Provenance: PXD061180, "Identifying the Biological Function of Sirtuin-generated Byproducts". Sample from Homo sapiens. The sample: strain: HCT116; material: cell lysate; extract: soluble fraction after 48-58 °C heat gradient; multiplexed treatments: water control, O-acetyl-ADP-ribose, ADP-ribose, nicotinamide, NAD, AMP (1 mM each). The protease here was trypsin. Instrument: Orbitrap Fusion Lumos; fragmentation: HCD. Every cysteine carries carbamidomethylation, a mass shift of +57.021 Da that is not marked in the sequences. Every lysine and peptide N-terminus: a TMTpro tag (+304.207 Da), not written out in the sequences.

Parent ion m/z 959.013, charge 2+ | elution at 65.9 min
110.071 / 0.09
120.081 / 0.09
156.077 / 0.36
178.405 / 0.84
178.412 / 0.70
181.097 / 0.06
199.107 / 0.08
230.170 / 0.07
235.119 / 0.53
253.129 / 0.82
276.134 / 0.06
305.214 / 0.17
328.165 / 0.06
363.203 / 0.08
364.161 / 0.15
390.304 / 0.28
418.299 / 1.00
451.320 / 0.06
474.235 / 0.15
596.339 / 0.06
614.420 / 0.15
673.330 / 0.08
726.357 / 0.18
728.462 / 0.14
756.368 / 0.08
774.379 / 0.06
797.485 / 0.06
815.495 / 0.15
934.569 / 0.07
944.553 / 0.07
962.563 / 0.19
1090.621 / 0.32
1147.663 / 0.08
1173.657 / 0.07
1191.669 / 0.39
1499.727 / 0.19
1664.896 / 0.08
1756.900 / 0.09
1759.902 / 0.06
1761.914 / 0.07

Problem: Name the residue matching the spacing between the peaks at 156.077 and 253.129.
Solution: With a residue mass of 97.053, proline (P) matches the gap of 97.052.

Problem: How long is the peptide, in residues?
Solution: Peptide length = 14 residues.

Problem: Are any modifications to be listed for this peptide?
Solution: No, none.

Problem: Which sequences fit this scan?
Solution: LPVNSFQTPTFQPH [confident, 99%]

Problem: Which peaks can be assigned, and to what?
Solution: 110.071 -> imm H | 120.081 -> imm F | 156.077 -> y1 | 181.097 -> int(TP-H2O) | 199.107 -> int(TP) | 235.119 -> y2-H2O | 253.129 -> y2 | 276.134 -> int(FQ) | 305.214 -> cleaved tag | 364.161 -> y3-NH3 | 390.304 -> a1 | 418.299 -> b1 | 474.235 -> int(FQTP) | 614.420 -> b3 | 673.330 -> int(PVNSFQ) | 726.357 -> y6 | 728.462 -> b4 | 797.485 -> b5-H2O | 815.495 -> b5 | 934.569 -> a6 | 944.553 -> b6-H2O | 962.563 -> b6 | 1090.621 -> b7 | 1173.657 -> b8-H2O | 1191.669 -> b8 | 1499.727 -> y13 | 1664.896 -> b12